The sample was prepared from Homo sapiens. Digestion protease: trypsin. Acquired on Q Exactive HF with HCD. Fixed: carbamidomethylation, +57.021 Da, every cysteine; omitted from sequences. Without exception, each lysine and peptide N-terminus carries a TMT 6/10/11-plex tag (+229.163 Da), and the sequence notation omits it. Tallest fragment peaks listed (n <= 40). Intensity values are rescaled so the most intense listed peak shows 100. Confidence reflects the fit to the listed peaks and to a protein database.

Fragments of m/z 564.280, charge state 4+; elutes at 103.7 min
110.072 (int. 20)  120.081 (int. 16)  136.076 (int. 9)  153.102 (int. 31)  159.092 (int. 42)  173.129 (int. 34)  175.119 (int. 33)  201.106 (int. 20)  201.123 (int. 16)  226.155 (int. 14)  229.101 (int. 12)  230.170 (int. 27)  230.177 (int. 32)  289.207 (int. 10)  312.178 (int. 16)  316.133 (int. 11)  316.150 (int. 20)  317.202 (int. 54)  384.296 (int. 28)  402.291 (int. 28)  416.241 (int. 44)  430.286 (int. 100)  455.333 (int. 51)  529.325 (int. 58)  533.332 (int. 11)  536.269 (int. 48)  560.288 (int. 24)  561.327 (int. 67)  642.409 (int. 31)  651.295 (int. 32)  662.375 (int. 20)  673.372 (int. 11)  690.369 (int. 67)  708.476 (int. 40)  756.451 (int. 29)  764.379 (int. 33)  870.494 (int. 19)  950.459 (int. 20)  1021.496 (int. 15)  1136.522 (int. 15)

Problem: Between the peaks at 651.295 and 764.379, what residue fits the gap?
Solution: Subtraction gives 113.084, which matches the residue mass of leucine or isoleucine (L/I) (113.084).

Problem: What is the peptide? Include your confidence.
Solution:
  SIMEPMSLDAWLDSHHR: firm

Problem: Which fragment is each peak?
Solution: y1 (175.119), y2 (312.178), y4 (536.269), y5 (651.295), y6 (764.379), y7 (950.459), y8 (1021.496), y9 (1136.522), b1 (317.202), b2 (430.286), b3 (561.327), b4 (690.369), a1 (289.207), a2 (402.291), a3 (533.332), a4 (662.375), internal-SL-CO (173.129), internal-PM-CO (201.106), internal-SL (201.123), internal-PM (229.101), internal-PMS (316.133), internal-SLD (316.150), immonium H (110.072), immonium W (159.092), whole tag (230.170)

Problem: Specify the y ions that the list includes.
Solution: y1, y2, y4, y5, y6, y7, y8 and y9.

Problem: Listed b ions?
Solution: b1, b2, b3 and b4.

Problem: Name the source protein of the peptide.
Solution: 3-hydroxyanthranilate 3,4-dioxygenase (HAAO, P46952), residues 176 to 192.